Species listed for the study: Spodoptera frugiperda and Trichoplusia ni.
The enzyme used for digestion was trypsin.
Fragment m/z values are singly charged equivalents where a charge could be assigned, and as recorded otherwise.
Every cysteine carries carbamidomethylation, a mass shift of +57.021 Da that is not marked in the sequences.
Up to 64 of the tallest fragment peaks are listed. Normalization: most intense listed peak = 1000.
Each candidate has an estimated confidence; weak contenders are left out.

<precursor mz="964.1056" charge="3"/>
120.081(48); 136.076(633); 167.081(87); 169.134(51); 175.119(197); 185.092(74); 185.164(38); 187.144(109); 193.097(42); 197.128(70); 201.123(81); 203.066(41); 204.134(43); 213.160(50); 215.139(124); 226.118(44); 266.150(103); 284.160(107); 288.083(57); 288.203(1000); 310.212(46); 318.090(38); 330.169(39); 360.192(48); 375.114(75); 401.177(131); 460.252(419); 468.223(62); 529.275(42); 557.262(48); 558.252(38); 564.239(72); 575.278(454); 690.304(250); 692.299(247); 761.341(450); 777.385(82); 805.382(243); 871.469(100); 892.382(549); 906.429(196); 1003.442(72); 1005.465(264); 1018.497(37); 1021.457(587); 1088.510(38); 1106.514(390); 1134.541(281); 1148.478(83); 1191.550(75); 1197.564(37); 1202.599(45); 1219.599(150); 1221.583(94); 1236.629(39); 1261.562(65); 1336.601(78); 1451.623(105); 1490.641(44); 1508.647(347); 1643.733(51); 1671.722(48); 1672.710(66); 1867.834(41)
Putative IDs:
1) REDYQLTDISDDGYLTLMADN(deam)GDLR: 99%
Formula: C121H188N32O48S | Theoretical neutral mass: 2889.2974 Da | Mass error: -0.9 ppm | Explained intensity: 84% | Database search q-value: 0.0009 | Taxon: Spodoptera frugiperda
Identified fragments:
* 288.203 = y2
* 136.076 = imm. Y
* 1021.457 = b8
* 892.382 = y8
* 575.278 = y5
* 761.341 = y7
* 460.252 = y4
* 1106.514 = y10
* 1508.647 = b13
* 1134.541 = b9
* 1005.465 = y9
* 690.304 = y6
* 692.299 = b5
* 805.382 = b6
* 175.119 = y1
* 906.429 = b7
* 1219.599 = y11
* 401.177 = b3
* 215.139 = internal LT
* 187.144 = internal LT-CO
* 1451.623 = b12
* 1221.583 = b10
* 777.385 = a6
* 201.123 = internal IS
* 1336.601 = b11
* 375.114 = internal SDDG
* 1003.442 = b8-H2O
* 564.239 = b4
* 197.128 = internal LT-H2O
* 288.083 = internal DDG
* 557.262 = y5-H2O
* 1671.722 = b14
* 1490.641 = b13-H2O
* 203.066 = internal SD
* 1867.834 = b16-H2O
* 318.090 = internal SDD
* 558.252 = y5-NH3
* 1088.510 = y10-H2O